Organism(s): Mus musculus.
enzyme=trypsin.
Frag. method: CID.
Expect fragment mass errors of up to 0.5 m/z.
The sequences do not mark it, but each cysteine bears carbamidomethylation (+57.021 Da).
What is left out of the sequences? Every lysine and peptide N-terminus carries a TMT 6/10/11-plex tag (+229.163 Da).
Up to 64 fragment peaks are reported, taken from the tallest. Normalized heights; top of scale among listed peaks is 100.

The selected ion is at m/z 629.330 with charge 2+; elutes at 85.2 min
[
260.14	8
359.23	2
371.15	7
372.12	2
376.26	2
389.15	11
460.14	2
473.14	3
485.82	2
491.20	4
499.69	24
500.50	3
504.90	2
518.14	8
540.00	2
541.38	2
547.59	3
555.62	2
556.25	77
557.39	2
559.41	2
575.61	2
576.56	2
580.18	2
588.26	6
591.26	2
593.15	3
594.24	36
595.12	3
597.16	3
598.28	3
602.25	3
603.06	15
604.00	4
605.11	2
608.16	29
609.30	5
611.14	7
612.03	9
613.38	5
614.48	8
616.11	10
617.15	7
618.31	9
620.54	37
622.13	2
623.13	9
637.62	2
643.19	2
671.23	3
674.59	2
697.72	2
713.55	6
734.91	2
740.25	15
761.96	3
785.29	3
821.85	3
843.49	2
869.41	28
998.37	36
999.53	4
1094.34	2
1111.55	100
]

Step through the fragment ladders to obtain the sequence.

Converting the precursor at m/z 629.330 (2+) to neutral mass gives 1256.645 Da.

We read the y series from the C-terminus, starting from water plus a proton (19.018):
y2 260.14: +241.12 = a mass that would fit L/I + Q
y3 389.15: +129.01 = E
y4 518.14: +128.99 = E
y ion 785.29: +267.15 = an open gap
Between the last y ion and the whole peptide (MH+): 472.36 = a mass that would fit D + Q, or E + N, or G + W, or R + S, after taking off the terminal +229.16

b fragments, read from the N-terminus, starting with one proton (1.007):
b1 359.23: +358.22 = E with the terminal +229.16
b2 473.14: +113.91 = N
b ion 740.25: +267.11 = an open gap
b ion 869.41: +129.16 = E
b ion 998.37: +128.96 = E
b ion 1111.55: +113.18 = L/I
Step from the last b ion to MH+ less water: 128.09 = Q

Together the steps give EN{267.11}EELQ, with each open stretch written as its mass. Leu and Ile weigh the same, so both are written L.

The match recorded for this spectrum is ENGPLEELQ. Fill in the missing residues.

267.11: GPL, 267.158 by calculation
Its calculated mass is 1256.645 Da, and the precursor gives 1256.645.

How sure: 0.99
Annotated peaks:
  1111.55 b8+
  620.54 p-H2O++
  998.37 b7+
  869.41 b6+
  740.25 b5+
  389.15 y3+
  518.14 y4+
  260.14 y2+
  371.15 y3-H2O+
  999.53 b7+ isotope
  473.14 b2+
  785.29 y7+
  359.23 b1+